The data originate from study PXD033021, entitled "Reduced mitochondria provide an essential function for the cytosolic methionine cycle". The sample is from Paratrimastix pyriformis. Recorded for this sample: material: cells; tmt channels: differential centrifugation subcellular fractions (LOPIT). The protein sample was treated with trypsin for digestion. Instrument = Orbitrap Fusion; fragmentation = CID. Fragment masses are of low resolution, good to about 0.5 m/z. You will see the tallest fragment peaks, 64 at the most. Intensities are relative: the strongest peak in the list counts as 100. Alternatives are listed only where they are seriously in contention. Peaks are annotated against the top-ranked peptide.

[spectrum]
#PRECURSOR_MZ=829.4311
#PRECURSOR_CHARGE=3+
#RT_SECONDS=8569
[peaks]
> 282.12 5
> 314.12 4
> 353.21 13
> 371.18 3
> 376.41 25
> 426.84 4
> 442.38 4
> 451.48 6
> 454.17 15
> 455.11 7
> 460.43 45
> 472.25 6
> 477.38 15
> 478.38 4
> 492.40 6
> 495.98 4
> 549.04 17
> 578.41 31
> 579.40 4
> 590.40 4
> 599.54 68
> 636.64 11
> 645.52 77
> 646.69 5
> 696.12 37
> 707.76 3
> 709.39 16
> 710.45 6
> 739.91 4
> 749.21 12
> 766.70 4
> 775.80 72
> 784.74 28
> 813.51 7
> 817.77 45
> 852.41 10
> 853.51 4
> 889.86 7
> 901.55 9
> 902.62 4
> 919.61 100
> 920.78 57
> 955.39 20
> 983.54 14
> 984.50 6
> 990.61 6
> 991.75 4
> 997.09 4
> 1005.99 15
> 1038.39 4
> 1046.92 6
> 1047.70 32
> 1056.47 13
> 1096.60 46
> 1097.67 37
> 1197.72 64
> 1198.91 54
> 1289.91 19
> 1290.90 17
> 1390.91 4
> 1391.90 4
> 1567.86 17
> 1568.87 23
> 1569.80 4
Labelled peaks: 376.41 [y1], 460.43 [y6^2 or y2-17], 477.38 [y2], 478.38 [y2 isotope], 495.98 [y7^2], 549.04 [b7^2], 578.41 [y3], 579.40 [y3 isotope], 599.54 [b8^2], 636.64 [y10-18^2], 645.52 [y10^2], 696.12 [y11^2], 709.39 [y4], 710.45 [y4 isotope], 739.91 [b11-18^2], 749.21 [b11^2], 775.80 [b12-18^2], 784.74 [b12^2], 817.77 [y13^2], 852.41 [b5], 853.51 [b5 isotope], 901.55 [y6-18], 919.61 [y6], 920.78 [y6 isotope], 955.39 [b15^2 or a6], 983.54 [b6], 984.50 [b6 isotope], 990.61 [y7], 991.75 [y7 isotope], 1056.47 [b17^2], 1096.60 [b7], 1097.67 [b7 isotope], 1197.72 [b8], 1198.91 [b8 isotope], 1289.91 [y10], 1290.90 [y10 isotope], 1390.91 [y11], 1567.86 [b12]
Sequence: (+229.16)-MTFQDMITPDSAPLMTTK(+229.16) [99%]
Modifications: a TMT 6/10/11-plex tag on the N-terminus and a TMT 6/10/11-plex tag on K18 | Chemical formula: C103[13C]8H182N22[15N]2O33S3 | Theoretical neutral mass: 2485.2672 Da | Bond coverage: 10 of 17 | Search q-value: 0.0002 | Source protein: DOMON domain-containing protein (PAPYR_83, A0ABQ8UWN4) | Organism: Paratrimastix pyriformis | Neutral mass: 2485.271 Da | Order taken from the database: M1-D5, P9-S11, P13-L14